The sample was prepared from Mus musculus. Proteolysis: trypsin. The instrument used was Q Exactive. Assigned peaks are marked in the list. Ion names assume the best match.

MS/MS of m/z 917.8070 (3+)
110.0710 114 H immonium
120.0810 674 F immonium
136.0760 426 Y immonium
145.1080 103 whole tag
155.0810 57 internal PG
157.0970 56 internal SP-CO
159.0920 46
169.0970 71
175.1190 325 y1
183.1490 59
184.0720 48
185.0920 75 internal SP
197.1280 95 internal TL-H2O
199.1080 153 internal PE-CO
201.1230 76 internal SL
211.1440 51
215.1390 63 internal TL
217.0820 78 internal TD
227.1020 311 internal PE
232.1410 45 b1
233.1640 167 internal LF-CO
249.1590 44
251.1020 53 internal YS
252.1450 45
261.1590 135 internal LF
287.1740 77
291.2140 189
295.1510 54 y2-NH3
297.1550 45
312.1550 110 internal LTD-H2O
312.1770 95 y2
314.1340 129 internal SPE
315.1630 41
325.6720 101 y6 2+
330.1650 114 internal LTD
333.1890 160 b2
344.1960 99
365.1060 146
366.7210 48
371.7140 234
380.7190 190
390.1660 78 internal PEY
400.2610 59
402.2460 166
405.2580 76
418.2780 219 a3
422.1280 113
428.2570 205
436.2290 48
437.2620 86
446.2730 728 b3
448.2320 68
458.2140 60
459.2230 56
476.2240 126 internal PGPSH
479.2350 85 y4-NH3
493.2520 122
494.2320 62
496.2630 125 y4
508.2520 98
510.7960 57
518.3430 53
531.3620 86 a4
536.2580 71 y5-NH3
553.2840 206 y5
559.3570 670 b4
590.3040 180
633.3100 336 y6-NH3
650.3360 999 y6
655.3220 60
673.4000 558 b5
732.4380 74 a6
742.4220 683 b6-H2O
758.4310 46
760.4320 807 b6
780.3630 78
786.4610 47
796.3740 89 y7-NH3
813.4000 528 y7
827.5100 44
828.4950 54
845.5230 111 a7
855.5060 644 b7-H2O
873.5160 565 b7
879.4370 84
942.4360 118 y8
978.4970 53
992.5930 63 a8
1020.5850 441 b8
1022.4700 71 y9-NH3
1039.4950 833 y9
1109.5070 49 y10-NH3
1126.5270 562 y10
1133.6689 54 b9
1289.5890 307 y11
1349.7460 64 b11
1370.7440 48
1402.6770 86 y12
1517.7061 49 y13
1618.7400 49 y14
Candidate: (itraq4)-STLINSLFLTDLYSPEYPGPSHR
Estimated confidence: 0.99
Elemental formula: C123[13C]3H191N30[15N]O38 | Explained intensity: 81% | Bond coverage: 21 of 22 | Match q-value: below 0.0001 | From protein: Septin-7 (Septin7, O55131) | Order taken from the database: P20-S21